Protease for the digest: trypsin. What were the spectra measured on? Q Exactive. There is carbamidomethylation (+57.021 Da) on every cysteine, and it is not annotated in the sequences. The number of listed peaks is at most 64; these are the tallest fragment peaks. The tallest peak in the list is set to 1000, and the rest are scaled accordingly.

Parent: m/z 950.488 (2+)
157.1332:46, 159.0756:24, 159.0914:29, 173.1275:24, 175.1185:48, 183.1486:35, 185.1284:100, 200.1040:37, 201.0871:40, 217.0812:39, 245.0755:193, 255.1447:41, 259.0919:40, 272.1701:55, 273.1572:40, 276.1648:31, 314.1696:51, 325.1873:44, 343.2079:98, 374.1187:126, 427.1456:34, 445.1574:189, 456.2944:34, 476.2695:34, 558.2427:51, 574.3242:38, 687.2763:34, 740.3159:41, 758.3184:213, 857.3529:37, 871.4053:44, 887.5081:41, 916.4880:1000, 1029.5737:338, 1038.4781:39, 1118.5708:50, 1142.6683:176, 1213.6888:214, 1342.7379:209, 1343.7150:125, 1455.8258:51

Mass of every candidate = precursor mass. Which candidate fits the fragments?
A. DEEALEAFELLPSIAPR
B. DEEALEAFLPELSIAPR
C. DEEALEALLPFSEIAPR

C; DEEALEALLPFSEIAPR. The b and y ions that match come to 14 for A, 14 for B and 17 for C.

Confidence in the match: almost certain
Identified fragments: internal AL-CO at 157.1332, y1 at 175.1185, internal AL at 185.1284, internal EA at 201.0871, a2 at 217.0812, b2 at 245.0755, y2-NH3 at 255.1447, internal EE at 259.0919, y2 at 272.1701, internal EAL at 314.1696, y3 at 343.2079, b3 at 374.1187, b4-H2O at 427.1456, b4 at 445.1574, y4 at 456.2944, b5 at 558.2427, b6 at 687.2763, b7-H2O at 740.3159, b7 at 758.3184, b8 at 871.4053, y8 at 916.4880, y9 at 1029.5737, y10 at 1142.6683, y11 at 1213.6888, y12 at 1342.7379, y13 at 1455.8258